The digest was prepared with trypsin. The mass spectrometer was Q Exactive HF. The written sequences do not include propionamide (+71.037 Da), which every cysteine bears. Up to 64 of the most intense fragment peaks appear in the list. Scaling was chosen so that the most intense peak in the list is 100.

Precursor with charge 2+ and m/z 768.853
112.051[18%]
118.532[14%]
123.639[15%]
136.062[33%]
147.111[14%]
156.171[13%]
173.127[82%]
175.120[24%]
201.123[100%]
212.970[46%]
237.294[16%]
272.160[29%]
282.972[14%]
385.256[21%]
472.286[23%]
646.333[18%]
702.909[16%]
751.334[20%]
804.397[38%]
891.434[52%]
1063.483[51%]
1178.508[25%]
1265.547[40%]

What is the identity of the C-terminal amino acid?
Arginine, symbol R.

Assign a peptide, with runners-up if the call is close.
SLASDGDSGTCSPLR (near certain)

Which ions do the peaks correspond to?
175.120 = y1; 385.256 = y3; 472.286 = y4; 646.333 = y5; 804.397 = y7; 891.434 = y8; 1063.483 = y10; 1178.508 = y11; 1265.547 = y12; 201.123 = b2; 272.160 = b3; 173.127 = a2

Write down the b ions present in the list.
b2 and b3.

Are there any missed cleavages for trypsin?
Zero.

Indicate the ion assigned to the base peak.
m/z 201.123 is assigned as b2, that is, the first 2 residues (SL), charge 1+.

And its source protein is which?
Alpha-adducin (ADD1, A0A3Q1MTX3), residues 420 to 434.